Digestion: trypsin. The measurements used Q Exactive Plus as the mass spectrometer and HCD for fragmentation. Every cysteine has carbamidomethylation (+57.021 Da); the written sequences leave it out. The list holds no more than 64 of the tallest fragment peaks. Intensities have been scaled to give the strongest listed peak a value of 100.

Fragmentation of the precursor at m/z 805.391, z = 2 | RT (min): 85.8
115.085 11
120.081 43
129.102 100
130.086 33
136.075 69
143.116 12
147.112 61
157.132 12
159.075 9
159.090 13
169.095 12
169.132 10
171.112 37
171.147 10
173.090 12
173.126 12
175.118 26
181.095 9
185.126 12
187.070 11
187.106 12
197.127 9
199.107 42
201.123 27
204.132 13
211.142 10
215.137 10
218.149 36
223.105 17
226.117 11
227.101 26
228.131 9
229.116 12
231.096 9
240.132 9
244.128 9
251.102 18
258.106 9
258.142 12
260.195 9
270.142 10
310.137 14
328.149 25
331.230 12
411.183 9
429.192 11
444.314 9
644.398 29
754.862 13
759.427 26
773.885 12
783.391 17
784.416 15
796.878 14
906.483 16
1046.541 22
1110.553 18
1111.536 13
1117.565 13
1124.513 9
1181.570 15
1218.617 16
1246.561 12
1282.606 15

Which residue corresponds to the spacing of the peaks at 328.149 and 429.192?
It works out to 101.043, which fits threonine (T) (residue mass 101.048).

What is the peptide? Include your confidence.
TPETAGM[Oxidation]FDAELLAK (prob. 0.99)

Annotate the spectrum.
{"120.08": "imm. F", "129.10": "y1-H2O", "130.09": "y1-NH3", "147.11": "y1", "157.13": "int. LA-CO", "159.08": "int. DA-CO", "171.11": "a2", "173.09": "int. TA", "181.10": "b2-H2O", "185.13": "int. LA", "187.07": "int. DA", "199.11": "b2", "201.12": "y2-NH3", "218.15": "y2", "227.10": "int. PE", "231.10": "int. ET", "310.14": "b3-H2O", "328.15": "b3", "331.23": "y3", "411.18": "b4-H2O", "429.19": "b4", "444.31": "y4", "644.40": "y6", "754.86": "y14(2+)", "759.43": "y7", "796.88": "precursor-NH3(2+)", "906.48": "y8", "1046.54": "y10-CH4SO", "1110.55": "y10", "1181.57": "y11", "1282.61": "y12"}

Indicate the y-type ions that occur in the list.
y1, y2, y3, y4, y6, y7, y8, y10, y11, y12 and y14.